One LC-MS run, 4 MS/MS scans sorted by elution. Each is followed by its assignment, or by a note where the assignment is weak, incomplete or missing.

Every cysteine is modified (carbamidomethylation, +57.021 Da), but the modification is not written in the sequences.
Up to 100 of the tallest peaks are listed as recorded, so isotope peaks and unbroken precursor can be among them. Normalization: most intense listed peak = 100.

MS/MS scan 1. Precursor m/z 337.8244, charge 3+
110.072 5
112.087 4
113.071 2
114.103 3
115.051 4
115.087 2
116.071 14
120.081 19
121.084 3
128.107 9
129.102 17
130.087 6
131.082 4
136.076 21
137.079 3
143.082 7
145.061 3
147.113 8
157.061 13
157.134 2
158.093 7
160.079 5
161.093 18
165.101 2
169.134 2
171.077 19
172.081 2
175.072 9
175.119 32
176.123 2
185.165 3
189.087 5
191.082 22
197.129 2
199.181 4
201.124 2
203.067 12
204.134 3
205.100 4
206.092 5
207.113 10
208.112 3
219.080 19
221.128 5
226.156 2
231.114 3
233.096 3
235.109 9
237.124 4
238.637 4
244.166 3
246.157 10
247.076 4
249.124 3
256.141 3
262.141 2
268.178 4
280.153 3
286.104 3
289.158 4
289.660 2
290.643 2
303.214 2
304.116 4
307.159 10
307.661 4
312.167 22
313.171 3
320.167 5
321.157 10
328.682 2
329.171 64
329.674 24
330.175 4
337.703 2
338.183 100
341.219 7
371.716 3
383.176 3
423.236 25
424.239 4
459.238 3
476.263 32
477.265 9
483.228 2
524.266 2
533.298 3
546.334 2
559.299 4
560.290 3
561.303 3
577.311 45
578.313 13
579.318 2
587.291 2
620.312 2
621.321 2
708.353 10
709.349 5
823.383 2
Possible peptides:
1) TSDMTVMAR 75%
2) another sequence or form 25%
Assigned peaks: Imm-R-NH3 at 112.087, y1-NH3 at 158.093, a2 at 161.093, b2-H2O at 171.077, b2-H2O iso1 at 172.081, y1 at 175.119, y1 iso1 at 176.123, b2 at 189.087, y4^2 at 238.637, y2 at 246.157, y5-H2O^2 at 280.153, b3-H2O at 286.104, y5^2 at 289.158, y5^2 iso1 at 289.660, b3 at 304.116, y4-NH3 at 459.238, y4 at 476.263, y4 iso1 at 477.265, y5-H2O at 559.299, y5-NH3 at 560.290, y5 at 577.311, y5 iso1 at 578.313, y5 iso2 at 579.318, y6 at 708.353, y7 at 823.383

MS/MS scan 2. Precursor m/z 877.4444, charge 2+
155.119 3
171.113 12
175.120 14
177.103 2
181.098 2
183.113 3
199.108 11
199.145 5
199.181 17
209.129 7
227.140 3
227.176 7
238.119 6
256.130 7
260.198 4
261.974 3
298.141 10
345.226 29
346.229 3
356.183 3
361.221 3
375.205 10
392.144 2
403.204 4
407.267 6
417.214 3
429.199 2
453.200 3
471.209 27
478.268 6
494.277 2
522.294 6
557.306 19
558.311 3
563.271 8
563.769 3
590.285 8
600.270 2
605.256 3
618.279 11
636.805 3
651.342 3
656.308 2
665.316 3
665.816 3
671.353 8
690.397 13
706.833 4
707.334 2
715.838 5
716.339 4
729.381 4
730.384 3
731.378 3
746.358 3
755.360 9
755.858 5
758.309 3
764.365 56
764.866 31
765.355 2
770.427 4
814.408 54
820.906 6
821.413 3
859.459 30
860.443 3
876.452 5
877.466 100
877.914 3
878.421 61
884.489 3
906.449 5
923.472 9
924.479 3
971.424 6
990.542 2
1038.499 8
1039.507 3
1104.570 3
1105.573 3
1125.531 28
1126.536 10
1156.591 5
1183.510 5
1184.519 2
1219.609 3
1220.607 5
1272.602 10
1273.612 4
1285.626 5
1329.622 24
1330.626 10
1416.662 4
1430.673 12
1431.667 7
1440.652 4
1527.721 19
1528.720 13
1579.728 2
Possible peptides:
1) ILPTGFSDH(+15.99)VNPDGIR 75%
2) another sequence or form 25%
Assigned peaks: GI internal at 171.113, y1 at 175.120, PT-H2O internal at 181.098, PT internal at 199.108, a2 at 199.181, b2 at 227.176, PTG-H2O internal at 238.119, PTG internal at 256.130, y3 at 345.226, y3 iso1 at 346.229, b4-H2O at 407.267, y5 at 557.306, y5 iso1 at 558.311, y10^2 at 563.271, y10^2 iso1 at 563.769, PTGFSD internal at 605.256, y11^2 at 636.805, y12-H2O^2 at 656.308, y12^2 at 665.316, y12^2 iso1 at 665.816, y6 at 671.353, y13-H2O^2 at 706.833, y13-H2O^2 iso1 at 707.334, y13^2 at 715.838, y13^2 iso1 at 716.339, y14-H2O^2 at 755.360, y14-H2O^2 iso1 at 755.858, y14^2 at 764.365, y14^2 iso1 at 764.866, y15^2 at 820.906, y15^2 iso1 at 821.413, y8-NH3 at 906.449, y8 at 923.472, y8 iso1 at 924.479, y9 at 1038.499, y9 iso1 at 1039.507, y10 at 1125.531, y10 iso1 at 1126.536, y11 at 1272.602, y11 iso1 at 1273.612, y12 at 1329.622, y12 iso1 at 1330.626, y13 at 1430.673, y13 iso1 at 1431.667, y14 at 1527.721, y14 iso1 at 1528.720

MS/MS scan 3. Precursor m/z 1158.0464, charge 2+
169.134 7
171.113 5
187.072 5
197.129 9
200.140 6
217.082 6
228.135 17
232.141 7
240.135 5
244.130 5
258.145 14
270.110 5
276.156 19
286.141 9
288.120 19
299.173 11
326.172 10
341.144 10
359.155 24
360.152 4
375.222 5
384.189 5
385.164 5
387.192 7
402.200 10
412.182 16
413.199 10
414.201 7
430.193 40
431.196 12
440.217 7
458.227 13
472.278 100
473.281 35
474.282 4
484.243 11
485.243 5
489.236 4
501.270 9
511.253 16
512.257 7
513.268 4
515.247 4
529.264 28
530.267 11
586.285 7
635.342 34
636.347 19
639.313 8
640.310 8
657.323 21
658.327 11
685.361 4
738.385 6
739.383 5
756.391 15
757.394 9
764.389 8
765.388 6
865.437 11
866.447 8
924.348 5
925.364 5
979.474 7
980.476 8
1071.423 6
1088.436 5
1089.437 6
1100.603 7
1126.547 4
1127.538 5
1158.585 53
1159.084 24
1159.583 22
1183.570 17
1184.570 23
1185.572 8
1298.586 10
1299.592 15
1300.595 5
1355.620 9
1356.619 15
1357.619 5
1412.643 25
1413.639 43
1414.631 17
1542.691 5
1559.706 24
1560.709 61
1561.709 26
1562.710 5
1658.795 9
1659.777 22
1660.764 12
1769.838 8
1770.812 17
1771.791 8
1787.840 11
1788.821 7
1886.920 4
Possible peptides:
1) AATDAVQVFGGN(+0.98)GFNTEYPVEK 98%
Assigned peaks: PV-CO internal at 169.134, AV internal at 171.113, DA internal at 187.072, PV internal at 197.129, VQ-CO internal at 200.140, TD internal at 217.082, VQ internal at 228.135, b3 at 244.130, y2-H2O at 258.145, ATD-H2O internal at 270.110, y2 at 276.156, DAV internal at 286.141, ATD internal at 288.120, AVQ internal at 299.173, PVE internal at 326.172, b4-H2O at 341.144, b4 at 359.155, y3 at 375.222, TDAV internal at 387.192, a5 at 402.200, b5-H2O at 412.182, DAVQ internal at 414.201, b5 at 430.193, b5 iso1 at 431.196, y4 at 472.278, y4 iso1 at 473.281, y4 iso2 at 474.282, EYPV internal at 489.236, a6 at 501.270, b6-H2O at 511.253, b6-H2O iso1 at 512.257, b6 at 529.264, b6 iso1 at 530.267, y5 at 635.342, y5 iso1 at 636.347, b7-H2O at 639.313, b7 at 657.323, b7 iso1 at 658.327, b8-H2O at 738.385, b8-H2O iso1 at 739.383, b8 at 756.391, b8 iso1 at 757.394, y6 at 764.389, y6 iso1 at 765.388, y7 at 865.437, y7 iso1 at 866.447, y8 at 979.474, y8 iso1 at 980.476, y9 at 1126.547, y10 at 1183.570, y10 iso1 at 1184.570, y10 iso2 at 1185.572, y11 at 1298.586, y11 iso1 at 1299.592, y11 iso2 at 1300.595, y12 at 1355.620, y13 at 1412.643, y14-NH3 at 1542.691, y14 at 1559.706, y15 at 1658.795

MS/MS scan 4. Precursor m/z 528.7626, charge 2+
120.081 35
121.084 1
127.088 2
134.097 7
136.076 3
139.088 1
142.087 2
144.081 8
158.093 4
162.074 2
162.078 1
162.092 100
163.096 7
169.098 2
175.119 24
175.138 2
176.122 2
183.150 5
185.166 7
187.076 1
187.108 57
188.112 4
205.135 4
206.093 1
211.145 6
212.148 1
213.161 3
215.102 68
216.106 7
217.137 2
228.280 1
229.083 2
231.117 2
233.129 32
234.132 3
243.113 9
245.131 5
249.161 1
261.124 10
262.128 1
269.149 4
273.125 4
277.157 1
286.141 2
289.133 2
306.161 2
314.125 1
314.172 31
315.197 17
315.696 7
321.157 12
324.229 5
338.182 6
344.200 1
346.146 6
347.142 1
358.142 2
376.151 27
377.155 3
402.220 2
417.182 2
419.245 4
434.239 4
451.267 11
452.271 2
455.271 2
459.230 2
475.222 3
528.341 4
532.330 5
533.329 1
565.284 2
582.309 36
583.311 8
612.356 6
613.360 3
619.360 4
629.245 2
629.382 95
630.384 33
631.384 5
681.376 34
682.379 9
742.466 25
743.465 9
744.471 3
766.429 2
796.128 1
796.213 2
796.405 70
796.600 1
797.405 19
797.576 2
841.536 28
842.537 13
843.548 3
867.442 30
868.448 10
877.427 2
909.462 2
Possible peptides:
1) (+42.01)-FADVMIYR 85%
2) another sequence or form 15%
Assigned peaks: Imm-F at 120.081, Imm-F iso1 at 121.084, Imm-Y at 136.076, y1-NH3 at 158.093, a1 at 162.092, a1 iso1 at 163.096, y1 at 175.119, y1 iso1 at 176.122, DV-CO internal at 187.108, DV-CO internal iso1 at 188.112, DV internal at 215.102, DV internal iso1 at 216.106, MI-CO internal at 217.137, VM internal at 231.117, a2 at 233.129, a2 iso1 at 234.132, b2-H2O at 243.113, MI internal at 245.131, IY-CO internal at 249.161, b2 at 261.124, b2 iso1 at 262.128, IY internal at 277.157, ADV internal at 286.141, y2-NH3 at 321.157, y2 at 338.182, VMI internal at 344.200, DVM internal at 346.146, b3-H2O at 358.142, b3 at 376.151, b3 iso1 at 377.155, ADVM internal at 417.182, y3-NH3 at 434.239, y3 at 451.267, y3 iso1 at 452.271, DVMI internal at 459.230, b4 at 475.222, y4-NH3 at 565.284, y4 at 582.309, y4 iso1 at 583.311, y5 at 681.376, y5 iso1 at 682.379, y6 at 796.405, y6 iso1 at 797.405, y7 at 867.442, y7 iso1 at 868.448

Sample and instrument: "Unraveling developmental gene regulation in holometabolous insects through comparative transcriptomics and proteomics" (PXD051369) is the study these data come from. The sample is from Bombyx mori. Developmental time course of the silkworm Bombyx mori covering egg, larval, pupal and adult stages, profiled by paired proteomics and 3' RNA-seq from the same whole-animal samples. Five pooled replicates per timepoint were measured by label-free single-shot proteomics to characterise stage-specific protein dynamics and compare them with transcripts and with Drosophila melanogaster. Conditions of this sample: material: whole animal; time: pupa, day 3 post-pupation; stage: pupa. The protease used was trypsin. Instrument: Orbitrap Exploris 480; fragmentation: HCD.